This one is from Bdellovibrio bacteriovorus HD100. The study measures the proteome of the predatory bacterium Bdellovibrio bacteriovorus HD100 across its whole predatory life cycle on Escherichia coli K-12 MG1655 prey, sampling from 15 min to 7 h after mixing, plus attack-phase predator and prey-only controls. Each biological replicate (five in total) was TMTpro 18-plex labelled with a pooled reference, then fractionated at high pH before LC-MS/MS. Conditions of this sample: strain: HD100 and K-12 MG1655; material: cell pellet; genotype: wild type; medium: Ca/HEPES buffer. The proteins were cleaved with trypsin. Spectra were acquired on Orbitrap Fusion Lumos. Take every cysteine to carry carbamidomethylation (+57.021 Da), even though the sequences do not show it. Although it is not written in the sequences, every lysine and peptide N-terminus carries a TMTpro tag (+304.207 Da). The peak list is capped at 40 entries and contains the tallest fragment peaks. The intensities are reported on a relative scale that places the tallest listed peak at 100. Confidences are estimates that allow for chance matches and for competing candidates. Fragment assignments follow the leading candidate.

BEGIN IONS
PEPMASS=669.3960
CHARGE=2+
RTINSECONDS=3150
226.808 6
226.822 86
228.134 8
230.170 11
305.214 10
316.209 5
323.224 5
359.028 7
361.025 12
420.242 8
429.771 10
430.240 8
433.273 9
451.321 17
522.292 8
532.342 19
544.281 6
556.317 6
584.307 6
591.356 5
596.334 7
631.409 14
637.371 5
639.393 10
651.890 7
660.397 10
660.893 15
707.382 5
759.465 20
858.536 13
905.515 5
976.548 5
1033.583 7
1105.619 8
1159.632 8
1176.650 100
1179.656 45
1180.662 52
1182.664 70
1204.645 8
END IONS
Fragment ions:
mz,ion
707.382,y6
905.515,y8 +VV
976.548,y9 +A
433.273,b2 +GA
532.342,b3 +V
631.409,b4 +V
759.465,b5 +Q
858.536,b6 +V
660.397,prec-H2O++
305.214,tag ion
660.893,prec-H2O++ M+1
Sequence: GAVVQVYAAR (prob. 99%)
Modified residues: only the fixed ones; Molecular formula: C54[13C]7H101N15[15N]2O16; Calculated monoisotopic mass: 1336.7788 Da; Precursor error: -1.0 ppm; Intensity explained: 19%; Precursor neutral mass: 1336.777 Da; Order not fixed by the main ion series: Y7-R10